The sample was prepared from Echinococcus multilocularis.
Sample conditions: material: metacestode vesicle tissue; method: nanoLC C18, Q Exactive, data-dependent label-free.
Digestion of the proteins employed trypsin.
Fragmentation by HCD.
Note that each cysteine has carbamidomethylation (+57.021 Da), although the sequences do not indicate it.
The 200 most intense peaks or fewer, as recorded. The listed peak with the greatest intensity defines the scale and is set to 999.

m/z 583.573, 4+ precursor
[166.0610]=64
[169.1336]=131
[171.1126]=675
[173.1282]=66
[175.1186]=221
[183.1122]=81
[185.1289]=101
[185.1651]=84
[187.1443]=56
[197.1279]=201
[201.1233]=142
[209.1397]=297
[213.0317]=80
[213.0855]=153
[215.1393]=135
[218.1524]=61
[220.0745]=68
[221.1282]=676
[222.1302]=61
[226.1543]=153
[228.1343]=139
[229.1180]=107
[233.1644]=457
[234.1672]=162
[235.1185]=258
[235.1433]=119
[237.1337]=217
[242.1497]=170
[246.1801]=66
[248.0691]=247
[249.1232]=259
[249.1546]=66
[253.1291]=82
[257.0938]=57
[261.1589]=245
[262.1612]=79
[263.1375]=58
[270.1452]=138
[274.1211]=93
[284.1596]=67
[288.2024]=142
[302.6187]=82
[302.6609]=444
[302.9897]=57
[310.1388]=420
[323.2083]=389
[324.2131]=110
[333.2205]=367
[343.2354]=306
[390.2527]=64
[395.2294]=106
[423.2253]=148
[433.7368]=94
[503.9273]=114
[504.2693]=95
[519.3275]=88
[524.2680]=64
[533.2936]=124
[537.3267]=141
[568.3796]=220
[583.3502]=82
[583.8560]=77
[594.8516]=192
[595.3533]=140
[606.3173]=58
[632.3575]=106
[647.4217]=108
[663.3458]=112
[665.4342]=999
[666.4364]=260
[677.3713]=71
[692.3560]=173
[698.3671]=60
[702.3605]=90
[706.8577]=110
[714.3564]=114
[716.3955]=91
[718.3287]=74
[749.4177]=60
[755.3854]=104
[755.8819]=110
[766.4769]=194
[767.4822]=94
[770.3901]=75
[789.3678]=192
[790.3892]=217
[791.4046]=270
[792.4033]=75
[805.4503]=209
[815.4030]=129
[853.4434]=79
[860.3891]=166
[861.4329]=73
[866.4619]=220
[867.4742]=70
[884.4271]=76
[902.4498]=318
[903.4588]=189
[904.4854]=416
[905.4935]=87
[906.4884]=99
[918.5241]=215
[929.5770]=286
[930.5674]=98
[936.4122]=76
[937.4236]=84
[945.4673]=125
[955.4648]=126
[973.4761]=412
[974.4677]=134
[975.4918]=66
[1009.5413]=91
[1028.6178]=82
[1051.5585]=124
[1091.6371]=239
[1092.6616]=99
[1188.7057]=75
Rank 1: GLASTSGFHTALPPDLTPPKPVK, probability 0.90
PTMs: none; Share of listed intensity explained: 28%; From protein: Dynactin subunit 1 (EmuJ_001179500, A0A068XU45); Location: 684-706; Organism: Echinococcus multilocularis; Precursor neutral mass: 2330.263 Da
Marked peaks:
- y2, 246.1801
- y3, 343.2354
- y5, 568.3796
- y6, 665.4342
- y6^2+, 333.2205
- y7, 766.4769
- y10, 1091.6371
- y11, 1188.7057
- y11^2+, 594.8516
- b2, 171.1126
- b3, 242.1497
- y10-18^2+, 537.3267
- int. PPD, 310.1388
- int. PPK, 323.2083
- int. LPPD, 423.2253
- int. PPKPV, 519.3275
- int. PPDLT, 524.2680
- int. PPK iso1, 324.2131
- y11^2+ iso1, 595.3533
- y6 iso1, 666.4364
- y7 iso1, 767.4822